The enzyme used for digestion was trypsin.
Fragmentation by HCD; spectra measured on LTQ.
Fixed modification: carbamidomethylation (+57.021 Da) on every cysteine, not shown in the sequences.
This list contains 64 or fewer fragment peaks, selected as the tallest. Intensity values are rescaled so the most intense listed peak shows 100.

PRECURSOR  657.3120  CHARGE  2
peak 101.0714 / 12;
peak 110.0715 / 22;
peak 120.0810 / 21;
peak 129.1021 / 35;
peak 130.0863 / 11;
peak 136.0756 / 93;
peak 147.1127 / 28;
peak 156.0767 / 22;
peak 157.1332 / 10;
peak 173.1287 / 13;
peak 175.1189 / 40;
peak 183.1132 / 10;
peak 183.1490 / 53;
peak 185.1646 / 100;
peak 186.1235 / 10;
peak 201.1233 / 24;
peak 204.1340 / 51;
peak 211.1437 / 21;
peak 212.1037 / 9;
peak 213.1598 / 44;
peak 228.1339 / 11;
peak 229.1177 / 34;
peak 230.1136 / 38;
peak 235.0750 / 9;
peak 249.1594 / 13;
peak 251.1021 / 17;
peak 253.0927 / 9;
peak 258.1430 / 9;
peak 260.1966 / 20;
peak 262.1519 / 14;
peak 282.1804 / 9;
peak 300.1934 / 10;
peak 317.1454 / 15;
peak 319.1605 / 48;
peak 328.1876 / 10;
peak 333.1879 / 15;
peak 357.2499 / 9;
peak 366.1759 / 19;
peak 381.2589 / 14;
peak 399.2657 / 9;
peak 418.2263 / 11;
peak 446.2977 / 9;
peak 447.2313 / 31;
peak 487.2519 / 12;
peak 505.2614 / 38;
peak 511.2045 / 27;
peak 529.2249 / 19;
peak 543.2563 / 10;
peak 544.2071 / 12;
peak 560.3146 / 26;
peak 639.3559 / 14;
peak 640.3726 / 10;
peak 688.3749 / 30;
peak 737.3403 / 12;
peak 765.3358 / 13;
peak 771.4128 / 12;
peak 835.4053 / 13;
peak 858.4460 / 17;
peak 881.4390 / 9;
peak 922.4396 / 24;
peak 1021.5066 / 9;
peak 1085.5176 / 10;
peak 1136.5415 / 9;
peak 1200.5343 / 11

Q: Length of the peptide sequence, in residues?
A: Number of residues: 11.

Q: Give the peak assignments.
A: [(136.0756, "immonium Y"), (175.1189, "y1"), (229.1177, "b2"), (447.2313, "y4"), (688.3749, "y6"), (560.3146, "y5"), (201.1233, "a2"), (922.4396, "y8"), (858.4460, "y8-64"), (333.1879, "y3"), (262.1519, "y2"), (835.4053, "y7"), (101.0714, "immonium Q"), (771.4128, "y7-64"), (1200.5343, "y10"), (543.2563, "y9(2+)"), (1021.5066, "y9-64")]

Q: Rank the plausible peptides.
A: IDYSM[+15.9949]QLNASR - 99%

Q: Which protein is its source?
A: V-type proton ATPase subunit E1 (VHA-E1, Q39258), residues 68 to 78; it is shared, with other genes numbering 4.